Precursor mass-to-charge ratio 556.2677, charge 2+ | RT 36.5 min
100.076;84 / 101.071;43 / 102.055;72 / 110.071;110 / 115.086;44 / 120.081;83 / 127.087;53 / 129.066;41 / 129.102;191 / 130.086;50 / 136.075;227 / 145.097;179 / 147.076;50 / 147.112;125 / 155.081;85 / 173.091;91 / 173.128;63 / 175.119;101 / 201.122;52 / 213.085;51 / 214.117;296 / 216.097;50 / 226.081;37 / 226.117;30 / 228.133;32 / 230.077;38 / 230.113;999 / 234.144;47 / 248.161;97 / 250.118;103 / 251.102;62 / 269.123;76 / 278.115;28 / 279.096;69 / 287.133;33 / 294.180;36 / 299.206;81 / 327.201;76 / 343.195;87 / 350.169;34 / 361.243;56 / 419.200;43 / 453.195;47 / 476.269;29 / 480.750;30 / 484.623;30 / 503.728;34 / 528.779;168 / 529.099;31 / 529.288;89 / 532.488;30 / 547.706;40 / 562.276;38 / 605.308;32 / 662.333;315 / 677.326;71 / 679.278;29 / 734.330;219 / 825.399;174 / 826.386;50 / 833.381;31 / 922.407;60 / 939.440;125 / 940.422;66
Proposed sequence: ATNYGEDLTK, very high
Elemental formula: C47H74N12O19; Error: +1.4 ppm; Bonds covered: 8 of 9; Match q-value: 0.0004; Residues whose order the peaks leave open: A1-T2
Ion assignments: {"y6": 662.333, "Imm-Y": 136.075, "y1-H2O": 129.102, "a2": 145.097, "y7": 825.399, "y8": 939.440, "y1": 147.112, "y2": 248.161, "b2": 173.091, "b2-H2O": 155.081, "b3-H2O": 269.123, "Imm-E": 102.055, "y8-NH3": 922.407, "y3": 361.243, "y1-NH3": 130.086, "b3": 287.133, "y5": 605.308, "y4": 476.269}

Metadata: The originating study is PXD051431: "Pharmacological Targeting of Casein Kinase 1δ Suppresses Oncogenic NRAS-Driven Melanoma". Sample from Homo sapiens. The study asks how oncogenic NRAS Q61 mutants are stabilised in melanoma and identifies CK1δ and the deubiquitinase USP46 as regulators. Tandem affinity purification coupled to mass spectrometry was used to find interactors of FLAG-S-tagged NRAS Q61R and USP46, compared with an empty vector control, in melanoma cells. Conditions of this sample: material: cells; treatment: bait: FLAG-S-USP46; extract: tandem affinity purification (anti-FLAG then S-protein). Enzyme used for proteolysis: trypsin. Precursors were fragmented using HCD; instrument: Q Exactive.